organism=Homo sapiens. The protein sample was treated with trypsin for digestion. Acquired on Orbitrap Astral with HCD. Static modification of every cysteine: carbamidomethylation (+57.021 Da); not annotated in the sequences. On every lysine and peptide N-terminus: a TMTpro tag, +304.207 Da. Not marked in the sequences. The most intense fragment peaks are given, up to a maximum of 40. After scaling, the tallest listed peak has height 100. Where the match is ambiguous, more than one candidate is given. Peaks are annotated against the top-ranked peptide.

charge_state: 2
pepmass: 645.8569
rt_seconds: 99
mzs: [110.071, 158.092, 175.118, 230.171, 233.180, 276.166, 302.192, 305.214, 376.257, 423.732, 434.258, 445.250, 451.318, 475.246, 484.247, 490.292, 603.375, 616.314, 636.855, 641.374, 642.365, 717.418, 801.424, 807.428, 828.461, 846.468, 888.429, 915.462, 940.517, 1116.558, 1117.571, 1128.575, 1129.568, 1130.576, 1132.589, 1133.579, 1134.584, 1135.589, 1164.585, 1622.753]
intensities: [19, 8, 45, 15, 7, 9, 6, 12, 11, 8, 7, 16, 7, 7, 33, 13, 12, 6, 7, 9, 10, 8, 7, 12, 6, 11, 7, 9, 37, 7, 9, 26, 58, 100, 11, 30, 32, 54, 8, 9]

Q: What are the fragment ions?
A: y1 +R = 175.118 | y4 +QAA = 445.250 | y7 +LNE = 801.424 | y8 +N = 915.462 | b2 +AN = 490.292 | b3 +L = 603.375 | b4 +N = 717.418 | b5 +E = 846.468 | y1-17 = 158.092 | precursor-18^2 = 636.855 | tag ion = 305.214

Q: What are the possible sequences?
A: ANLNEQAAR - 99%